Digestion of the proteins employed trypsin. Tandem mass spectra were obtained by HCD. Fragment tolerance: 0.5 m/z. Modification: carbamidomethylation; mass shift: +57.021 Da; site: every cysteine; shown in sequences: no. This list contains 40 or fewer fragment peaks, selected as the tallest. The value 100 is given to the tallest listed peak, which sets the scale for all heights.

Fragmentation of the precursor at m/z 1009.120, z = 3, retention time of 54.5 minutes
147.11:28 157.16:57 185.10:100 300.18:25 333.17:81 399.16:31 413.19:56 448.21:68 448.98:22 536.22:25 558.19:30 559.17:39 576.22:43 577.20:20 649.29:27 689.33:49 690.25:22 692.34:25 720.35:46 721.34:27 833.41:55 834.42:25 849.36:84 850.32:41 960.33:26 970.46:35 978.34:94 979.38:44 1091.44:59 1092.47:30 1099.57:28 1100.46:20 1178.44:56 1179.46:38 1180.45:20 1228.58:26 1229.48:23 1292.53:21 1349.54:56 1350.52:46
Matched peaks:
147.11: y1 +K
333.17: y3 +GE
448.21: y4 +D
576.22: y5 +Q
689.33: y6 +L
849.36: y7 +C
978.34: y8 +E
1091.44: y9 +L
1178.44: y10 +S
1292.53: y11 +N
1349.54: y12 +G
185.10: b2 +LA
413.19: b4 +LD
720.35: b7 +VAH
833.41: b8 +I
970.46: b9 +H
1099.57: b10 +E
1228.58: b11 +E
558.19: y5-18
960.33: y8-18
157.16: a2
692.34: a7
577.20: y5 13C
690.25: y6 13C
721.34: b7 13C
834.42: b8 13C
850.32: y7 13C
979.38: y8 13C
1092.47: y9 13C
1100.46: b10 13C
1179.46: y10 13C
1229.48: b11 13C
1350.52: y12 13C
Candidate: LALDVAHIHEECCQGNSLECLQDGEK (0.99)
PTMs: only the fixed ones
Elemental formula: C123H197N37O46S3
Monoisotopic mass: 3024.3376 Da
Cleavages seen: 18 of 25
Measured neutral mass: 3024.338 Da